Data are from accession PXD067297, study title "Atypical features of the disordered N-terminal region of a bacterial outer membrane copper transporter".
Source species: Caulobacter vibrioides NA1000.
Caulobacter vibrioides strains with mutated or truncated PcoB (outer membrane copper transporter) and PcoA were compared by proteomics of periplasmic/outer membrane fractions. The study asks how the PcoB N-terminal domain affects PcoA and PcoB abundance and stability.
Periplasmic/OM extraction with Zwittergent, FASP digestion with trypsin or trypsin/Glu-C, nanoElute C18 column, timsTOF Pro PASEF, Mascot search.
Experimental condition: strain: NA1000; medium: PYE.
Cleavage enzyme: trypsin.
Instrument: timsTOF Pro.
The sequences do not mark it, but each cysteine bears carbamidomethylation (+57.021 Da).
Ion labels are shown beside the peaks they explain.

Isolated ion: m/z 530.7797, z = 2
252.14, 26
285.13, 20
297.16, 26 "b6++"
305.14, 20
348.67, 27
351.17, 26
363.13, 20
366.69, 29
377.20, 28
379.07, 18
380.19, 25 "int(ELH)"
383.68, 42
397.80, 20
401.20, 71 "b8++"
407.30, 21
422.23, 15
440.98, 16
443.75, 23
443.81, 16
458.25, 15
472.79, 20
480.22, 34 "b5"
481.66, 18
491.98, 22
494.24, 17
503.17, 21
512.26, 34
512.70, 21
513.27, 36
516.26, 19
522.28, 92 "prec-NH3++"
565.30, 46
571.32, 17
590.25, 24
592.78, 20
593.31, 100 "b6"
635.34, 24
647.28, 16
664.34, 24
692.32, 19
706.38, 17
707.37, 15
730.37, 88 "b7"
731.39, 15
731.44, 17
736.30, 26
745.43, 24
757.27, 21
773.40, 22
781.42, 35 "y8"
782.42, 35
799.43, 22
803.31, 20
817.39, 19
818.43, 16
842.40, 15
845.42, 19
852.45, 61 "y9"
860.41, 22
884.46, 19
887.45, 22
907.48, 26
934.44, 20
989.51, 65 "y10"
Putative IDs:
1) AHAAELHAIGA | very high, 99%
PTMs: none
Calculated monoisotopic mass: 1059.5461 Da
Backbone bonds with an ion: 7 of 10
Protein: Zinc metalloprotease (CCNA_00251, A0A0H3C5H5)
Organism: Caulobacter vibrioides
Neutral mass: 1059.545 Da
Order not shown by the fragments: A4-E5, I9-A11